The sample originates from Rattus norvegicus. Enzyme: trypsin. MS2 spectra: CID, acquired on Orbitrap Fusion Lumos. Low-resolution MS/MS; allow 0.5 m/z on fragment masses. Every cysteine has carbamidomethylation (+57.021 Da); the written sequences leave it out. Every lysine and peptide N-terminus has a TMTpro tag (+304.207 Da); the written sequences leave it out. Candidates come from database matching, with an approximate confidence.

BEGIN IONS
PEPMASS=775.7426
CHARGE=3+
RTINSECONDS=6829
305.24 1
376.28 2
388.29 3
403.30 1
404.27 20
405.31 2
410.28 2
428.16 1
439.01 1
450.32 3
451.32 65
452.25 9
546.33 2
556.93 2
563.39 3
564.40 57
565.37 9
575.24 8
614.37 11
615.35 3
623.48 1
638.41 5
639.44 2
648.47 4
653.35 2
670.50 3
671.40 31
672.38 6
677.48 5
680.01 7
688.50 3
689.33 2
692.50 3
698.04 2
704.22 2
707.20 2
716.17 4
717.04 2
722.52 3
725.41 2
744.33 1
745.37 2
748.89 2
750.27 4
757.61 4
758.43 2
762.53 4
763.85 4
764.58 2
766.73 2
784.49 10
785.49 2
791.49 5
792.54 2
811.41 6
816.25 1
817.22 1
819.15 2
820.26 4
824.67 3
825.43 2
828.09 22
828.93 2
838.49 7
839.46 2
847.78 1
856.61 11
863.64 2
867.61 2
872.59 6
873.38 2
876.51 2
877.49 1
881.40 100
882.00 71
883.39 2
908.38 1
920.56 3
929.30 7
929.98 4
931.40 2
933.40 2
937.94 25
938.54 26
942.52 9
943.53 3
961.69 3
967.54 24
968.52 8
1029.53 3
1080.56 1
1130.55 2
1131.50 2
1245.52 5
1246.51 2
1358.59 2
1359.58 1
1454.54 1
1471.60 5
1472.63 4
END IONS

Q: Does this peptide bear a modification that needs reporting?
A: No modifications to list.

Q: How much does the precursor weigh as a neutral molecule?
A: It is 2324.206 Da, since (m/z − 1.00728) × 3 gives that value.

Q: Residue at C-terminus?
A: K, that is, lysine.

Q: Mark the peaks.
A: 451.32 -> y1 | 564.40 -> y2 | 677.48 -> y3 | 791.49 -> y4 | 920.56 -> y5 | 692.50 -> y9^2 | 961.69 -> y13^2 | 404.27 -> b1 | 648.47 -> b3 | 811.41 -> b4 | 942.52 -> b5 | 1029.53 -> b6 | 1130.55 -> b7 | 1245.52 -> b8 | 881.40 -> b12^2 | 937.94 -> b13^2 | 556.93 -> b7-H2O^2 | 614.37 -> b8-H2O^2 | 405.31 -> b1 M+1 | 452.25 -> y1 M+1 | 565.37 -> y2 M+1 | 792.54 -> y4 M+1 | 943.53 -> b5 M+1 | 1246.51 -> b8 M+1

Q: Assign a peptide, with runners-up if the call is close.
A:
#1 VPFYMSTDCENLLK, 0.99